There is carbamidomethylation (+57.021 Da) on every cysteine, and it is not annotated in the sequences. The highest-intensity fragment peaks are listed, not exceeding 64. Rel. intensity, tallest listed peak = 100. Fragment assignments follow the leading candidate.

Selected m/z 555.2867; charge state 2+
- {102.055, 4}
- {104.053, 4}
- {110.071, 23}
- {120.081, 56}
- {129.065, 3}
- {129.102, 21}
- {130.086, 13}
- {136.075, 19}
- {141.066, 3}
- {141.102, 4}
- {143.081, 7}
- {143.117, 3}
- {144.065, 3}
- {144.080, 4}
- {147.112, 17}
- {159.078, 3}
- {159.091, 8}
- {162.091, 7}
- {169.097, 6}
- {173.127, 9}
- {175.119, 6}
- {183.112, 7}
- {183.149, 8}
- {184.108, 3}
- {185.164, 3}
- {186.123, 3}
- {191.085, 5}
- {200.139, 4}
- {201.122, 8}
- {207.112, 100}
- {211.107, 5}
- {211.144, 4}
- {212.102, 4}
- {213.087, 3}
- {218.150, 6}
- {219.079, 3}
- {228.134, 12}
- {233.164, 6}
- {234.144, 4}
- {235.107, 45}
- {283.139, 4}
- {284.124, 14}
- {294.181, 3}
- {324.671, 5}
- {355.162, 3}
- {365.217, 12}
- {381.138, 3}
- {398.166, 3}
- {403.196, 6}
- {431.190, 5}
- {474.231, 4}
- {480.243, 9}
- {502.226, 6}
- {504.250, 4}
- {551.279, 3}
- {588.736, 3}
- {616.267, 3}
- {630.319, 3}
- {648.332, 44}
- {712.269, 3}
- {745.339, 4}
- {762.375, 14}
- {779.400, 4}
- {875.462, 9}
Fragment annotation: y1 +K = 147.11 | y2 +A = 218.15 | y3 +F = 365.22 | y4 +D = 480.24 | y5 +A = 551.28 | y6 +P = 648.33 | y6(2+) = 324.67 | y7 +N = 762.38 | y8 +I = 875.46 | b2 +SF = 235.11 | b6 = 630.32 | y1-18 = 129.10 | y1-17 = 130.09 | y2-18 = 200.14 | y2-17 = 201.12 | a2 = 207.11 | internal PA-28 = 141.10 | internal PA = 169.10 | internal NP-28 = 184.11 | internal NP = 212.10 | internal IN = 228.13 | internal NPA = 283.14 | internal PAD = 284.12 | internal NPAD = 398.17 | internal PADF = 431.19 | internal PADFA = 502.23 | imm(F) = 120.08
Putative peptide: SFINPADFAK (confident, 99%)
Molecular formula: C52H76N12O15; Monoisotopic mass: 1108.5553 Da; Intensity explained: 69%; Bond coverage: 8 of 9; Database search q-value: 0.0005; Observed mass: 1108.559 Da; Residues the ladder does not order: S1-F2

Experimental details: The proteins had been digested by trypsin. Tandem mass spectra were obtained on Q Exactive by means of HCD fragmentation.